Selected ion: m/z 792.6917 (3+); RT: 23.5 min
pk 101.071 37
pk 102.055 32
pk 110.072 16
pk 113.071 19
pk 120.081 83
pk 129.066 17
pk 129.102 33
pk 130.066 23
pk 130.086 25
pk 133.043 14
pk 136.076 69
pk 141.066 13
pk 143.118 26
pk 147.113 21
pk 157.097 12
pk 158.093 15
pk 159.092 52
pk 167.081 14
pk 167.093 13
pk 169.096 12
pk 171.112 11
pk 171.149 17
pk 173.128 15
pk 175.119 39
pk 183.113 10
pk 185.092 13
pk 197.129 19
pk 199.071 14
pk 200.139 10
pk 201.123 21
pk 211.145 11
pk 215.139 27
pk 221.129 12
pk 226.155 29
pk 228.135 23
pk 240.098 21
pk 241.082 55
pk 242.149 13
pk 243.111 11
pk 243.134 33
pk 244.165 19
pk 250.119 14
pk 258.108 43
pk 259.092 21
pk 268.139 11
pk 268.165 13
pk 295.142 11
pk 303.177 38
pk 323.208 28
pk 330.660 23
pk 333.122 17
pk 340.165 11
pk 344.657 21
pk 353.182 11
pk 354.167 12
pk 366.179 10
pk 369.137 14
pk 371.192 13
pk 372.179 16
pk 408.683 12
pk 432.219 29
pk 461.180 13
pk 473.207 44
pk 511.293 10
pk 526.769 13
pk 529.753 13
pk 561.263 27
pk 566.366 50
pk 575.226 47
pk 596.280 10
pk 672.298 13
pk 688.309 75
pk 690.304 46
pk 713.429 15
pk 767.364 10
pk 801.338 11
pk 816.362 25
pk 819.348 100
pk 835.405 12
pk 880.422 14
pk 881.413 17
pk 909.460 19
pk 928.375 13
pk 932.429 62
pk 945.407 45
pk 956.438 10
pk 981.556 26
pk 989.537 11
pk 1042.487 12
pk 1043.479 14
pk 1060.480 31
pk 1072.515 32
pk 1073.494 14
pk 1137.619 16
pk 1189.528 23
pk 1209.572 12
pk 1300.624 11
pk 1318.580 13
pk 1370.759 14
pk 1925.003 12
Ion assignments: y1 +R = 175.119, y3 +GA = 303.177, y4 +E = 432.219, y5 +E = 561.263, y6 +E = 690.304, y7 +E = 819.348, y8 +L = 932.429, y9 +Q = 1060.480, y10 +E = 1189.528, y11 +E = 1318.580, b2 +[Carbamidomethyl]-M[Oxidation]Q = 333.122, b3 +Q = 461.180, b4 +N = 575.226, b5 +I = 688.309, b6 +Q = 816.362, b7 +E = 945.407, y1-17 = 158.093, y6-18 = 672.298, y7-18 = 801.338, y9-18 = 1042.487, b7-64 = 881.413, b7-17 = 928.375, internal EGA-18 = 240.098, internal EGA = 258.108, internal IQE-18 = 353.182, internal ELE-18 = 354.167, internal IQE = 371.192, internal ELE = 372.179, Q immonium = 101.071, E immonium = 102.055
First choice: [Carbamidomethyl]-M[Oxidation]QQNIQELEEQLEEEEGAR - tentative
Measured neutral mass: 2375.053 Da

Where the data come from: Protein digestion was performed with trypsin. Data were collected with HCD fragmentation on Q Exactive HF.